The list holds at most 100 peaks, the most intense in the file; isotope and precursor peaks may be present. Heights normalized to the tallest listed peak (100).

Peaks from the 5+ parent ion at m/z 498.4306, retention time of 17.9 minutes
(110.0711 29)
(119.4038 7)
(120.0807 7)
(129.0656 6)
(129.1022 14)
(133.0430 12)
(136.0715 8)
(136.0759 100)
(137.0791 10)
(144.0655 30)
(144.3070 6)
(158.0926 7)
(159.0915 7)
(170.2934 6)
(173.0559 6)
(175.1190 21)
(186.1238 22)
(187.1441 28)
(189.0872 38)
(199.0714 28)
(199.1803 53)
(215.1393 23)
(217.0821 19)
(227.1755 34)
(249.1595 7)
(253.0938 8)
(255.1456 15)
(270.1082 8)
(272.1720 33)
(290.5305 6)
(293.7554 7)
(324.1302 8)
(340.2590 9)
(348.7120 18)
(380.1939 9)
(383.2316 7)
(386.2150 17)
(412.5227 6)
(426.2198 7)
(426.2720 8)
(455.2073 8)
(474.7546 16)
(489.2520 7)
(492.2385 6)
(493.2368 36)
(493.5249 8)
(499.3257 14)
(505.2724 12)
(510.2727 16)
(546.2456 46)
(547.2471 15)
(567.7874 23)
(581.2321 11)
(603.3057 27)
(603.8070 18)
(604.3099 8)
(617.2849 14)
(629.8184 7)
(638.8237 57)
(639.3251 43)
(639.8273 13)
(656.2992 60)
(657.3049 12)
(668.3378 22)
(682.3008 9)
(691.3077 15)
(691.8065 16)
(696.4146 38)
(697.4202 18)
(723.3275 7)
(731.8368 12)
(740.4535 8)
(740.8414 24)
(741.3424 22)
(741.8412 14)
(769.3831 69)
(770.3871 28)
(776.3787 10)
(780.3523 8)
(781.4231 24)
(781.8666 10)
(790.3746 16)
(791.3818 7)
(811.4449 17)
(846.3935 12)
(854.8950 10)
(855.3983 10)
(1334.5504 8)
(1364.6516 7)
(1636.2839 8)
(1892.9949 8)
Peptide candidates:
1) EIHKEEYAHN(+0.98)EVVEYAC(+57.02)NPR 85%
Modifications: deamidation on N10 and carbamidomethylation on C17 | Calculated mass: 2487.1125 Da | Precursor mass error: +1.7 ppm | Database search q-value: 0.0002 | Stretches of unproven order: E1-H3, K4-E11
Assignments: 110.0711 -> H immonium | 133.0430 -> C(cam) immonium | 136.0759 -> Y immonium | 137.0791 -> Y immonium M+1 | 158.0926 -> y1-NH3+ | 175.1190 -> y1+ | 215.1393 -> a2+ | 255.1456 -> y2-NH3+ | 272.1720 -> y2+ | 324.1302 -> int AHN(+0.98) | 380.1939 -> b3+ | 386.2150 -> y3+ | 546.2456 -> y4+ | 547.2471 -> y4+ M+1 | 617.2849 -> y5+ | 682.3008 -> b11-H2O++ | 691.3077 -> b11++ | 691.8065 -> b11++ M+1 | 731.8368 -> b12-H2O++ | 740.8414 -> b12++ | 741.3424 -> b12++ M+1 | 741.8412 -> b12++ M+2 | 780.3523 -> y6+ | 781.8666 -> b13-NH3++ | 790.3746 -> b13++ | 854.8950 -> b14++ | 855.3983 -> b14++ M+1

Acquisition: Digestion: trypsin. What were the spectra measured on? Q Exactive.